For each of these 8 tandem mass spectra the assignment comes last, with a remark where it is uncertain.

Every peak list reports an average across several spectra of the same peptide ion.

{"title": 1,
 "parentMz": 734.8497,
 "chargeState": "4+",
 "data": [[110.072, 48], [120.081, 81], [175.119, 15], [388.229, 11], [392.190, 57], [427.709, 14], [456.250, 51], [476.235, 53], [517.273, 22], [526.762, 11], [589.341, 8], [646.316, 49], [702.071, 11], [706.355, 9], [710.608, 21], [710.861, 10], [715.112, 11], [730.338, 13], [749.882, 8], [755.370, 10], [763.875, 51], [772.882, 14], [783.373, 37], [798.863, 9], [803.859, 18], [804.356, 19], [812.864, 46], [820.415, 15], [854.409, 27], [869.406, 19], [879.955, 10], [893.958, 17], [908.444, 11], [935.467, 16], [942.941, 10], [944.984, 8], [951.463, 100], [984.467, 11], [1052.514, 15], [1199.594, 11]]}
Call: [iTRAQ4plex]-RNSSPRS[Phospho]PTNSSEIFTPAHEENVR, probability 0.75 / [iTRAQ4plex]-RNSS[Phospho]PRSPTNSSEIFTPAHEENVR, probability 0.10 / something unlisted, probability 0.15
Marked peaks for the leading candidate: imm(H) at 110.072, imm(F) at 120.081, y(1) at 175.119, y(3) at 388.229, y(6)^2 at 392.190, y(7)^2 at 427.709, b(7)-H3PO4^2 at 456.250, y(8)^2 at 476.235, y(4) at 517.273, y(9)^2 at 526.762, y(5) at 646.316, b(13)-H3PO4^2 at 763.875, y(6) at 783.373, b(13)-H2O^2 at 803.859, b(13)-NH3^2 at 804.356, b(13)^2 at 812.864, b(14)-H3PO4^2 at 820.415, y(7) at 854.409, b(14)^2 at 869.406, b(15)-H3PO4^2 at 893.958, b(15)^2 at 942.941, y(8) at 951.463, b(16)-H2O^2 at 984.467, y(9) at 1052.514

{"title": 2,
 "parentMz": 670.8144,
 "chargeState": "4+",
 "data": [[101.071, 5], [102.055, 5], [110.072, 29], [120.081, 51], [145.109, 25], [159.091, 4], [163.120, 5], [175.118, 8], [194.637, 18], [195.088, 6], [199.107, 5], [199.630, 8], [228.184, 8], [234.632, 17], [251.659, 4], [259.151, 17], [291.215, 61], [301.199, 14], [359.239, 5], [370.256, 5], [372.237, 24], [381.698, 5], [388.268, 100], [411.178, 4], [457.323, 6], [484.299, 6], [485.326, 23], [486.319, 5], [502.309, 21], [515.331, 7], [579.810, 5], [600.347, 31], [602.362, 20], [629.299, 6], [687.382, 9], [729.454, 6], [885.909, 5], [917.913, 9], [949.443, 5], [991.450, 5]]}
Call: [iTRAQ4plex]-NLIDSM[Oxidation]DQEAFHGFS[Phospho]FVNPK[iTRAQ4plex], probability 0.99
Marked peaks: imm(Q) at 101.071, imm(E) at 102.055, imm(H) at 110.072, imm(F) at 120.081, whole tag at 145.109, y(2)^2 at 194.637, int HG at 195.088, y(3)^2 at 251.659, b(1) at 259.151, y(1) at 291.215, y(2)-H2O at 370.256, b(2) at 372.237, y(2) at 388.268, a(3) at 457.323, y(3)-H2O at 484.299, y(3) at 502.309, y(9)-H3PO4^2 at 579.810, b(4) at 600.347, b(5) at 687.382, b(15)-H3PO4^2 at 917.913, b(7) at 949.443, b(16)-H3PO4^2 at 991.450

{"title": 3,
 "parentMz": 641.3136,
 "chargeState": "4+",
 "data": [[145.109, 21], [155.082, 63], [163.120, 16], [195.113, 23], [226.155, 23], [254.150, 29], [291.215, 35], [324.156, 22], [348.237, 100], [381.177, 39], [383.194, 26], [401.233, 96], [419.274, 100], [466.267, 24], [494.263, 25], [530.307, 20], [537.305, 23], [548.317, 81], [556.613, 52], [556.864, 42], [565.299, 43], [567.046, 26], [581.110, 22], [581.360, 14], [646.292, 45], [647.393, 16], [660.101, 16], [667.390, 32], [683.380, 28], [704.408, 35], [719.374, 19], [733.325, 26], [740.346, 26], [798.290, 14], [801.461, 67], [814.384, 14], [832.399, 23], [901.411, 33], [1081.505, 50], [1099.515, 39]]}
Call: [iTRAQ4plex]-SQGGGDSVS[Phospho]PTPPEGLAPGVEAGK[iTRAQ4plex], probability 0.85 / [iTRAQ4plex]-SQGGGDSVSPT[Phospho]PPEGLAPGVEAGK[iTRAQ4plex], probability 0.15
Marked peaks for the leading candidate: whole tag at 145.109, int PG at 155.082, int PP at 195.113, int PGV at 254.150, y(1) at 291.215, int PPE at 324.156, y(2) at 348.237, int PPEG at 381.177, int PGVE at 383.194, y(7)^2 at 401.233, y(3) at 419.274, int PPEGL at 494.263, y(4)-H2O at 530.307, y(4) at 548.317, int PPEGLA at 565.299, b(6) at 646.292, y(5) at 647.393, y(13)^2 at 683.380, y(6) at 704.408, b(7) at 733.325, y(7) at 801.461, b(8)-H2O at 814.384, b(8) at 832.399, b(9)-H3PO4 at 901.411, b(11)-H3PO4 at 1099.515

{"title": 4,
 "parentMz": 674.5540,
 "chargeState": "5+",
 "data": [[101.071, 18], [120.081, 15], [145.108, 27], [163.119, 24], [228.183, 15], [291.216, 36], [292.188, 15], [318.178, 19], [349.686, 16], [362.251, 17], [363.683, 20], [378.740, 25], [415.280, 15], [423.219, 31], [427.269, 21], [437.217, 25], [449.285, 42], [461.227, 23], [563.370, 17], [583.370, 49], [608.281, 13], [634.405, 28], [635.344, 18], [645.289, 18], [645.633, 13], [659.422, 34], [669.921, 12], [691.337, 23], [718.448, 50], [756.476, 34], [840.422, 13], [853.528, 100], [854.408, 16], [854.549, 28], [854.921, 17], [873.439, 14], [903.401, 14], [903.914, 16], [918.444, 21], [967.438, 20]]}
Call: [iTRAQ4plex]-RAHGC[Carbamidomethyl]FPEGRS[Phospho]PTGAQPAAAK[iTRAQ4plex]PPPLSAK[iTRAQ4plex], probability 0.95
Marked peaks: imm(Q) at 101.071, imm(F) at 120.081, whole tag at 145.108, y(1) at 291.216, y(2) at 362.251, b(5)^2 at 363.683, y(6)^2 at 378.740, int AAK[iTRAQ4plex] at 415.280, y(7)^2 at 427.269, b(6)^2 at 437.217, y(3) at 449.285, y(8)^2 at 563.370, int PAAAK[iTRAQ4plex] at 583.370, y(10)^2 at 634.405, b(16)^3 at 645.289, b(16)^3 isotope at 645.633, y(5) at 659.422, y(11)^2 at 669.921, b(11)-H3PO4^2 at 691.337, y(12)^2 at 718.448, y(6) at 756.476, y(7) at 853.528, b(15)-H3PO4^2 at 854.408, b(15)-H3PO4^2 isotope at 854.921, b(6) at 873.439, b(15)^2 at 903.401, b(15)^2 isotope at 903.914, b(16)-H3PO4^2 at 918.444, b(16)^2 at 967.438

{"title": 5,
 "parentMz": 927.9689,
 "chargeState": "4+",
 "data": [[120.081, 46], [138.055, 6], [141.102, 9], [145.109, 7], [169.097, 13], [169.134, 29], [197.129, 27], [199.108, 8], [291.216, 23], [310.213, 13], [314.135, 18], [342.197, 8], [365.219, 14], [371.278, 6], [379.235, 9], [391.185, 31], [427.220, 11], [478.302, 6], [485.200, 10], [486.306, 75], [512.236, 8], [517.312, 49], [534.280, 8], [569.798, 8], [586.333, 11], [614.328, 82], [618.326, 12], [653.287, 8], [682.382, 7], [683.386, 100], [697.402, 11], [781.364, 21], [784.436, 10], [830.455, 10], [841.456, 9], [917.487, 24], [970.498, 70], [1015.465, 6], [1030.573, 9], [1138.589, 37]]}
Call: [iTRAQ4plex]-ILDPNSGEPAPVLSSPTPTDLSTFLSFPS[Phospho]PEK[iTRAQ4plex], probability 0.90
Marked peaks: imm(F) at 120.081, int PA-CO at 141.102, whole tag at 145.109, int PA at 169.097, int PV-CO at 169.134, int PV at 197.129, int PT at 199.108, y(1) at 291.216, int PVL at 310.213, int PTD at 314.135, y(5)-H3PO4^2 at 342.197, int PAPV at 365.219, b(2) at 371.278, y(5)^2 at 391.185, int PTDL at 427.220, int PAPVL at 478.302, int PNSGE at 485.200, b(3) at 486.306, int PTPTD at 512.236, y(3) at 517.312, y(4)-H3PO4 at 586.333, y(5)-H3PO4 at 683.386, b(5) at 697.402, y(5) at 781.364, b(6) at 784.436, y(6)-H3PO4 at 830.455, b(7) at 841.456, y(7)-H3PO4 at 917.487, b(8) at 970.498, y(7) at 1015.465, y(8)-H3PO4 at 1030.573, b(10) at 1138.589

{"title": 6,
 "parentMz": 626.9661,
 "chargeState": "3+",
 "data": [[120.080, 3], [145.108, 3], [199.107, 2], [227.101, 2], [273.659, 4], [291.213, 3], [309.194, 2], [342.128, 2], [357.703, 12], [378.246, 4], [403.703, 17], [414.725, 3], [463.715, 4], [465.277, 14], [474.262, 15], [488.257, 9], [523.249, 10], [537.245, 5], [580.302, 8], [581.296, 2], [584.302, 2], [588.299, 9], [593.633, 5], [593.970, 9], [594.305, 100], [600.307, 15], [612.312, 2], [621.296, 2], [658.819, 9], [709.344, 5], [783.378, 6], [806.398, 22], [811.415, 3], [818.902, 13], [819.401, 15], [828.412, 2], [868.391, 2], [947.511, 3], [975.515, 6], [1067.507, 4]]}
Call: [iTRAQ4plex]-ASSRVS[Phospho]GGFPEDSSK[iTRAQ4plex], probability 0.90 / [iTRAQ4plex]-ASS[Phospho]RVSGGFPEDSSK[iTRAQ4plex], probability 0.05
Marked peaks for the leading candidate: imm(F) at 120.080, whole tag at 145.108, int PE-CO at 199.107, int PE at 227.101, b(4)^2 at 273.659, y(1) at 291.213, int PED at 342.128, b(6)-H3PO4^2 at 357.703, y(2) at 378.246, y(6)^2 at 403.703, b(8)-H3PO4^2 at 414.725, b(8)^2 at 463.715, y(3) at 465.277, b(9)-H3PO4^2 at 488.257, b(9)^2 at 537.245, y(4) at 580.302, y(4) isotope at 581.296, p-H3PO4^3 at 594.305, p-NH3^3 at 621.296, b(12)-H3PO4^2 at 658.819, y(5) at 709.344, y(14)-H3PO4^2 at 783.378, y(6) at 806.398, b(9)-H3PO4 at 975.515, y(9) at 1067.507

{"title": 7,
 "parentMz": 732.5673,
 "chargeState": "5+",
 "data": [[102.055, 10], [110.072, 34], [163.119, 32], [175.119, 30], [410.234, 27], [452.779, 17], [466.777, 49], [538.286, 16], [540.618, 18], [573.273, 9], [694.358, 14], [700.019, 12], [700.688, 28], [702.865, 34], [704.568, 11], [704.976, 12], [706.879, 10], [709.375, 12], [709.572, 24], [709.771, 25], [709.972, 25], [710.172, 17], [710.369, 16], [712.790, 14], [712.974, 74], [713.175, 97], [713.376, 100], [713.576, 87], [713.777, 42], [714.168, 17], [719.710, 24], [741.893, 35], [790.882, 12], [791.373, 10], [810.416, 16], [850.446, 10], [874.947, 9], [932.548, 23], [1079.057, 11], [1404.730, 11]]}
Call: [iTRAQ4plex]-C[Carbamidomethyl]IEK[iTRAQ4plex]IPC[Carbamidomethyl]SQPPTIEHGSINLPRS[Phospho]SEERR, probability 0.30 / [iTRAQ4plex]-C[Carbamidomethyl]IEK[iTRAQ4plex]IPC[Carbamidomethyl]SQPPTIEHGSINLPRSS[Phospho]EERR, probability 0.30 / [iTRAQ4plex]-C[Carbamidomethyl]IEK[iTRAQ4plex]IPC[Carbamidomethyl]SQPPTIEHGS[Phospho]INLPRSSEERR, probability 0.30
Marked peaks for the leading candidate: imm(E) at 102.055, imm(H) at 110.072, y(1) at 175.119, b(4)^2 at 410.234, b(5)^2 at 466.777, int PPTIE at 538.286, y(14)^3 at 573.273, b(9)-NH3^2 at 694.358, b(9)^2 at 702.865, p-H3PO4^5 at 712.974, p-H3PO4^5 isotope at 713.175, y(12)-H3PO4^2 at 713.376, y(13)-H3PO4^2 at 741.893, y(13)^2 at 790.882, y(13)^2 isotope at 791.373, y(14)-H3PO4^2 at 810.416, b(12)^2 at 850.446, y(15)-H3PO4^2 at 874.947, b(5) at 932.548, y(19)-H3PO4^2 at 1079.057, b(9) at 1404.730

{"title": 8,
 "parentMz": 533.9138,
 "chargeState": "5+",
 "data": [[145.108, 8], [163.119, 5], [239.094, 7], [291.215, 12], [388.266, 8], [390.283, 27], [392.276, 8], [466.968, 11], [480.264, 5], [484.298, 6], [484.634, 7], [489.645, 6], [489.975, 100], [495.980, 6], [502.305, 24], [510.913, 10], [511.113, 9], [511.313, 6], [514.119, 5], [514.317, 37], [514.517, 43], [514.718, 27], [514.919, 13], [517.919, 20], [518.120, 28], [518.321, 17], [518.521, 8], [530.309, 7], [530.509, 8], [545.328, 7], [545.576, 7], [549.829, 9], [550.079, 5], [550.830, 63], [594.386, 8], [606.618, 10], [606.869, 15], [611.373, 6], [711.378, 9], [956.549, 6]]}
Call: [iTRAQ4plex]-LK[iTRAQ4plex]PRPPARPPS[Phospho]PPK[iTRAQ4plex]EDVK[iTRAQ4plex], probability 0.90
Marked peaks: whole tag at 145.108, y(1) at 291.215, y(2) at 390.283, b(4)^2 at 392.276, b(10)^3 at 466.968, y(6)^2 at 502.305, p-H3PO4^5 at 514.317, p-H3PO4^5 isotope at 514.517, p-H3PO4^5 2nd isotope at 514.718, p-H3PO4^5 3rd isotope at 514.919, p-H2O^5 at 530.309, p-NH3^5 at 530.509, y(7)^2 at 550.830, b(8)-NH3^2 at 594.386, int PPK[iTRAQ4plex]ED at 711.378

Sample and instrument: The sample was prepared from Mus musculus. Method used for fragmentation: HCD.